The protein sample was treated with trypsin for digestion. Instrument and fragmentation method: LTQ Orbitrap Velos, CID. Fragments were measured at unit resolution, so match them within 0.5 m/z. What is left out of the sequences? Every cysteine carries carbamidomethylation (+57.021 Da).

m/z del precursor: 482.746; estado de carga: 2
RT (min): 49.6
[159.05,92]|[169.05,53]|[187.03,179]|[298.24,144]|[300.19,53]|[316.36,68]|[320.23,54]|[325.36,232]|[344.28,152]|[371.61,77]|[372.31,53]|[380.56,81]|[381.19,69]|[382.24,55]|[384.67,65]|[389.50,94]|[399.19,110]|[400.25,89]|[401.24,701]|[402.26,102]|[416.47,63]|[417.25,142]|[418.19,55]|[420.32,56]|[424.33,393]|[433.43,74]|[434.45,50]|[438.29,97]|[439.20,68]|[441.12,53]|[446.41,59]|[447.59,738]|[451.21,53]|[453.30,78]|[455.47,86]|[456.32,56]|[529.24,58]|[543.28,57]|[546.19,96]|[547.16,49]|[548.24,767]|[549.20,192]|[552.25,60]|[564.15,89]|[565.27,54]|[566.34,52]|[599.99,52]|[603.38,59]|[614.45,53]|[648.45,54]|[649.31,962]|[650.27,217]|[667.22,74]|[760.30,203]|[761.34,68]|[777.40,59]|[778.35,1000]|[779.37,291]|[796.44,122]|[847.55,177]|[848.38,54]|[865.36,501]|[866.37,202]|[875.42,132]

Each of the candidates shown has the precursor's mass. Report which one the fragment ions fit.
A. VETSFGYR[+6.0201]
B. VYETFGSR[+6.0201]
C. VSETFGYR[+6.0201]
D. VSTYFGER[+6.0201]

Option: C; peptide: VSETFGYR[+6.0201]. The number of matched b and y ions is 7 for A, 3 for B, 13 for C and 6 for D.

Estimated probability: 99%
What each peak is: {"778.35": "y6", "649.31": "y5", "548.24": "y4", "401.24": "y3", "865.36": "y7", "424.33": "y7-H2O++", "779.37": "y6 iso1", "325.36": "y5++", "650.27": "y5 iso1", "760.30": "y6-H2O", "866.37": "y7 iso1", "549.20": "y4 iso1", "187.03": "b2", "344.28": "y2", "298.24": "b3-H2O", "417.25": "b4", "399.19": "b4-H2O", "402.26": "y3 iso1", "546.19": "b5-H2O", "159.05": "a2", "564.15": "b5", "418.19": "b4 iso1", "169.05": "b2-H2O"}